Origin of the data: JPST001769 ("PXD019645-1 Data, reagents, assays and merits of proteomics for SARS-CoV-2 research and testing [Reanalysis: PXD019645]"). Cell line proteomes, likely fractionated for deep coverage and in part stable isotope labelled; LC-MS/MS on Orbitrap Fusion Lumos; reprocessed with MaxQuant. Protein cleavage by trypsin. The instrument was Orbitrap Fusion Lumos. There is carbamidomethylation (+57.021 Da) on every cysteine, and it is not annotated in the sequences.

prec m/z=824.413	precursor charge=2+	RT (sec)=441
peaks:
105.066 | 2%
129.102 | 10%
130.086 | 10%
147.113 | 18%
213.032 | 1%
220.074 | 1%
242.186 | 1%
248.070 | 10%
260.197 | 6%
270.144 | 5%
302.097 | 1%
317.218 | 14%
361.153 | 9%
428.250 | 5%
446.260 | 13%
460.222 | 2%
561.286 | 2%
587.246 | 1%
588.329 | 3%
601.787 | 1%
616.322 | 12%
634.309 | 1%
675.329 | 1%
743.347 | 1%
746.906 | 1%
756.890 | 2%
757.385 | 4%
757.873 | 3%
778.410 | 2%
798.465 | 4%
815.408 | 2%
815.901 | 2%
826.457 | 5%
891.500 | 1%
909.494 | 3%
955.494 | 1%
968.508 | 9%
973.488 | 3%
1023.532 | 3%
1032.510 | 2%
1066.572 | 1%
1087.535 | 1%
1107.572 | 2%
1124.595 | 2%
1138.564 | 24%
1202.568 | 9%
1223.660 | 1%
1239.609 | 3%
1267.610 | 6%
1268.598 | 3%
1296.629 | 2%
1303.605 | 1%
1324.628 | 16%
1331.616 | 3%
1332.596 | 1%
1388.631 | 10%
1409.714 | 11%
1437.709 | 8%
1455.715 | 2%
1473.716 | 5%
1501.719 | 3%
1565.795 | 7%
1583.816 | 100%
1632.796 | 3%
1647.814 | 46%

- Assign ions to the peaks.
  147.113 = y1; 260.197 = y2; 317.218 = y3; 446.260 = y4; 561.286 = y5; 675.329 = y6; 1032.510 = y9; 248.070 = b2; 361.153 = b3; 460.222 = b4; 616.322 = b5; 826.457 = b7; 973.488 = b8; 1087.535 = b9; 1202.568 = b10; 601.787 = b10^2; 1331.616 = b11; 1388.631 = b12; 1501.719 = b13; 129.102 = y1-H2O; 130.086 = y1-NH3; 242.186 = y2-H2O; 428.250 = y4-H2O; 968.508 = y9-CH4SO; 909.494 = b8-CH4SO; 1023.532 = b9-CH4SO; 1138.564 = b10-CH4SO; 1267.610 = b11-CH4SO; 1324.628 = b12-CH4SO; 1437.709 = b13-CH4SO; 220.074 = a2; 588.329 = a5; 798.465 = a7; 1303.605 = a11; 1473.716 = a13; 815.408 = p-H2O^2; 815.901 = p-NH3^2; 1647.814 = p; 302.097 = int(DEG); 587.246 = int(PLM(ox)ND)

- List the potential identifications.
  SCLVRPLM(ox)NDEGLK
Confidence: almost certain, 99%

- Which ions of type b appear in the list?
  b2, b3, b4, b5, b7, b8, b9, b10, b11, b12 and b13.

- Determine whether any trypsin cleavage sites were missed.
  No, none.

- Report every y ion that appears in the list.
  y1, y2, y3, y4, y5, y6 and y9.